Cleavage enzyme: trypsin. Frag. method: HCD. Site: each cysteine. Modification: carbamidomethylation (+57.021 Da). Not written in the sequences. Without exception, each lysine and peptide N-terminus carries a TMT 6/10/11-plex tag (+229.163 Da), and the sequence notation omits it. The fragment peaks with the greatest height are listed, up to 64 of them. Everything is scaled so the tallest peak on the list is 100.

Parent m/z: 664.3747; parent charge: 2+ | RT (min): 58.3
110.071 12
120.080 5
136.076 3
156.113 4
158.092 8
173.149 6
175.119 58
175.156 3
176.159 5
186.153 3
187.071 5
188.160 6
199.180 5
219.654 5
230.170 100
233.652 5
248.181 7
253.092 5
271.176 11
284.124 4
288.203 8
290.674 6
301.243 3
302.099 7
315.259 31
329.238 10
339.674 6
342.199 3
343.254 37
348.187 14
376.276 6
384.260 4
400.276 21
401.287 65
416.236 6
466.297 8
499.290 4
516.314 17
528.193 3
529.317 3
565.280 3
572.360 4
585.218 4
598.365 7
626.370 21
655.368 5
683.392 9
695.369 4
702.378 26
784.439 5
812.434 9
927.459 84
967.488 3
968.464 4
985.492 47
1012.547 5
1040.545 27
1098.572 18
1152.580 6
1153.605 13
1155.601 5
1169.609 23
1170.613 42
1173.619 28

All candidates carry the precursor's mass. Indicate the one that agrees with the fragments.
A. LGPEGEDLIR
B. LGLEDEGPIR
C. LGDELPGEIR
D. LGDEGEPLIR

Final answer: A, LGPEGEDLIR. In terms of matched b and y ions, the counts are 13 for A, 6 for B, 6 for C and 8 for D.

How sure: very high, 99%
Ions assigned: 158.092 y1-NH3+, 175.119 y1+, 187.071 EG internal, 230.170 intact tag, 271.176 y2-NH3+, 284.124 GPE internal, 288.203 y2+, 302.099 GED internal, 315.259 a1+, 342.199 DLI internal, 343.254 b1+, 384.260 y3-NH3+, 400.276 b2+, 401.287 y3+, 499.290 y4-NH3+, 516.314 y4+, 528.193 PEGED internal, 626.370 b4+, 655.368 p-H2O++, 683.392 b5+, 702.378 y6+, 784.439 a6+, 812.434 b6+, 927.459 b7+, 967.488 y9-H2O+, 968.464 y9-NH3+, 985.492 y9+, 1012.547 a8+, 1040.545 b8+